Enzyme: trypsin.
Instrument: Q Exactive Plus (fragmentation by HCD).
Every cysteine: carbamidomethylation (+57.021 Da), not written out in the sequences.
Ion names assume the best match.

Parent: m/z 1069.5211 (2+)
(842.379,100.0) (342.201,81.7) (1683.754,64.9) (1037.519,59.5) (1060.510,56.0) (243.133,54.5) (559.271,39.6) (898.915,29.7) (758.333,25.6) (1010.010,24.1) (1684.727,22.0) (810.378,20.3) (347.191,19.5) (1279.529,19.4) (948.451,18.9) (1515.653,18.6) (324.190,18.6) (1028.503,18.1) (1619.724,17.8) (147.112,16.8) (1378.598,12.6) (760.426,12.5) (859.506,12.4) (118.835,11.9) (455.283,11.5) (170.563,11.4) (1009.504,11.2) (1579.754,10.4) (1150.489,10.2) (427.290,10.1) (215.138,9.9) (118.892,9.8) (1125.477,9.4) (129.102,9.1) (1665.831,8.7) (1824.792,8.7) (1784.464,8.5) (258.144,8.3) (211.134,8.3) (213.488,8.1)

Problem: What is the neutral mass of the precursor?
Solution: With 1.00728 as the proton mass, (m/z − 1.00728) × 2 = 2137.028 Da.

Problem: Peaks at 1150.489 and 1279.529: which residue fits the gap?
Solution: The spacing of 129.040 matches glutamate (E), whose residue mass is 129.043.

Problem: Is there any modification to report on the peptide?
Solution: Yes. On the peptide: oxidation on M13.

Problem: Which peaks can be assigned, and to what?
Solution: 147.11 y1 | 347.19 y3 | 559.27 y5 | 1150.49 y10 | 1279.53 y11 | 1378.60 y12 | 1515.65 y13 | 758.33 y13²⁺ | 1683.75 y15 | 842.38 y15²⁺ | 898.92 y16²⁺ | 948.45 y17²⁺ | 243.13 b2 | 342.20 b3 | 455.28 b4 | 760.43 b7 | 859.51 b8 | 1579.75 b14 | 129.10 y1-H2O | 258.14 y2-H2O | 810.38 y15-CH4SO²⁺ | 324.19 b3-H2O | 215.14 a2 | 427.29 a4 | 1037.52 p-CH4SO²⁺ | 1060.51 p-H2O²⁺

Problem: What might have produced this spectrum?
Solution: EIVLPAHVEESVM[Oxidation]EPDAEK
Reliability: almost certain